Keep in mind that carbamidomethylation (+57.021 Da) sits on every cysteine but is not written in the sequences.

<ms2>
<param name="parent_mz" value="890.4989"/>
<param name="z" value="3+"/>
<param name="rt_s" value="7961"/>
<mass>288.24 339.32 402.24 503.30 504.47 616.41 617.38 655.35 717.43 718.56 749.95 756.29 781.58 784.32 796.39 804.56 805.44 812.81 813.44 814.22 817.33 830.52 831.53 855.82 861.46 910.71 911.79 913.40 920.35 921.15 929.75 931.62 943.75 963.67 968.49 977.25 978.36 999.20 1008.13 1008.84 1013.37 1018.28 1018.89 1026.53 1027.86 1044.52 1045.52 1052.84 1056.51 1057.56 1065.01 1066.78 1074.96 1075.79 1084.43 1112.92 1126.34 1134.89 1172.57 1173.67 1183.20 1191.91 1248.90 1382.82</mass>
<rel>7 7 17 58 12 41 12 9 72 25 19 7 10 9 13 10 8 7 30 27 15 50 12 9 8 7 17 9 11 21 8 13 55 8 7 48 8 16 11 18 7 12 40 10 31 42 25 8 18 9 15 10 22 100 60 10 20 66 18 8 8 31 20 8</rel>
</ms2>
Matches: {"DSPELLEFLKPIQSELLTITNIR": 0.99}
Backbone bonds with an ion: 11 of 22
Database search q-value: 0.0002
Protein match: Adenylyl cyclase-associated protein (cap1, P36621)
Location: 161-183
Taxon: Schizosaccharomyces pombe
Stretches of unproven order: D1-L5, F8-L9, P11-L16, I22-R23
Peak assignments:
- y2, 288.24
- y3, 402.24
- y4, 503.30
- y5, 616.41
- y6, 717.43
- y7, 830.52
- y16++, 943.75
- y17++, 1008.13
- y18++, 1065.01
- b6, 655.35
- b7, 784.32
- b9, 1044.52
- b10, 1172.57
- b16++, 920.35
- b17++, 977.25
- b18++, 1027.86
- b19++, 1084.43
- b20++, 1134.89
- b21++, 1191.91
- y14-H2O++, 804.56
- y17-H2O++, 999.20
- b8-H2O, 913.40
- b9-H2O, 1026.53
- y14++ or y7-NH3, 813.44
- b12 or y12-H2O, 1382.82
- y4 13C, 504.47
- y5 13C, 617.38
- y6 13C, 718.56
- y7 13C, 831.53
- b9 13C, 1045.52
- b10 13C, 1173.67

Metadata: The sample originates from Schizosaccharomyces pombe OY26. The study compares proteases alternative to trypsin (elastase, AspN, GluC, chymotrypsin, proteinase K), alone or in sequential digestion with trypsin, for protein identification and sequence coverage in fission yeast whole cell lysates. The runs deposited here are replicate digests of one lysate with AspN or GluC. Digestion enzyme: Asp-N. These are CID spectra acquired on LTQ Orbitrap Elite. Fragment masses are of low resolution, good to about 0.5 m/z.